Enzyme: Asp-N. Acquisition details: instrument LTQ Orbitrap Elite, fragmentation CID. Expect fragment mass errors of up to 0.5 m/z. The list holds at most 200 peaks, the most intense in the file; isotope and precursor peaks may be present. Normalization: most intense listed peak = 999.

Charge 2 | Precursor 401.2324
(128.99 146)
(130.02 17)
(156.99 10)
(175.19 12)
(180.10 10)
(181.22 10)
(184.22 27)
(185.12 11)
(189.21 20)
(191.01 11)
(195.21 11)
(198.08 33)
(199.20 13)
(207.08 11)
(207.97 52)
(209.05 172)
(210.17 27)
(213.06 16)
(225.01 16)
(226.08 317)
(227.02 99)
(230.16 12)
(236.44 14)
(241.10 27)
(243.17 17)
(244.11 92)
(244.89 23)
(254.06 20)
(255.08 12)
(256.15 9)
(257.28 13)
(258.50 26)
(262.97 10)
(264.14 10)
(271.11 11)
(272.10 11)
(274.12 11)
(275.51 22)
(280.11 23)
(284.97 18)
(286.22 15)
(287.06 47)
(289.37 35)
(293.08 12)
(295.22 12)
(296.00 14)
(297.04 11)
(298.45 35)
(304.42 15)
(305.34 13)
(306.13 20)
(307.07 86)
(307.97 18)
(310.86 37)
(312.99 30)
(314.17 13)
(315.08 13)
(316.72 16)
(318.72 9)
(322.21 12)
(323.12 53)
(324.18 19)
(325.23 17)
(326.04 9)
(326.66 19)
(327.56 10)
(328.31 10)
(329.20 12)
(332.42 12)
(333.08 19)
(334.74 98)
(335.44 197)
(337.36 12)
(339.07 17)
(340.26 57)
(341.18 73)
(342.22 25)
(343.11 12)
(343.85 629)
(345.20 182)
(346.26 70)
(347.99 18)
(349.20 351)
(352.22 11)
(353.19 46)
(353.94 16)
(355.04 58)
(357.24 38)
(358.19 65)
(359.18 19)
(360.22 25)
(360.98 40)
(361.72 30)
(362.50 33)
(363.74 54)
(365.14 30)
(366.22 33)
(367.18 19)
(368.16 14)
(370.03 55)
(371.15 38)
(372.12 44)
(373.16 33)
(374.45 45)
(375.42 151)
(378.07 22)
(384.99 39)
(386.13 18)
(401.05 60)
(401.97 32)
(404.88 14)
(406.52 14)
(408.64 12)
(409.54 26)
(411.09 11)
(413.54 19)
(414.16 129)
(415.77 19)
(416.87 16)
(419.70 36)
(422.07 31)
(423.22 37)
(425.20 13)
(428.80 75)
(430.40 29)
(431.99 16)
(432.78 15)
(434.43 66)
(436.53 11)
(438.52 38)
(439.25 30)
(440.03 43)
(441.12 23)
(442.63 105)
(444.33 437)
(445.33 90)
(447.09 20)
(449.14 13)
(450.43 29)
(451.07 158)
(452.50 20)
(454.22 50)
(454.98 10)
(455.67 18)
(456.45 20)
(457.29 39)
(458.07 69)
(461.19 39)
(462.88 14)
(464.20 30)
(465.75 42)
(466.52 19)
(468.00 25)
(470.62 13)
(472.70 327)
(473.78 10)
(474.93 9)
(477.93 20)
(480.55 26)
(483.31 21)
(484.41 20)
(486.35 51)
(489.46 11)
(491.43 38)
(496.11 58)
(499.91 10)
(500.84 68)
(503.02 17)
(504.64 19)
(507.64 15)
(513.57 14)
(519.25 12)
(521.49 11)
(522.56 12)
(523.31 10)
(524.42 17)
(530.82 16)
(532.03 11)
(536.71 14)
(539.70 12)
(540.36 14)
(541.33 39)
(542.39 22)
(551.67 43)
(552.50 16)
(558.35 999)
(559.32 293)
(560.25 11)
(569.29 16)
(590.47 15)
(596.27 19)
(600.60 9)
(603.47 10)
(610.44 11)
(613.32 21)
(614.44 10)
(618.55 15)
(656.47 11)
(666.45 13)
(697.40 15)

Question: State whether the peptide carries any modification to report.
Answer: The answer is no.

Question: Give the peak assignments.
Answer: y2 189.21; y3 345.20; y4 444.33; y5 558.35; y6(2+) 343.85; b2 244.11; b3 358.19; b4 457.29; b5 613.32; b2-H2O 226.08; b3-NH3 341.18; b4-H2O 439.25; b3 iso1 359.18; y4 iso1 445.33; y5 iso1 559.32; b5 iso1 614.44

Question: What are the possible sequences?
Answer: DKNVRLG
Estimated probability: 0.99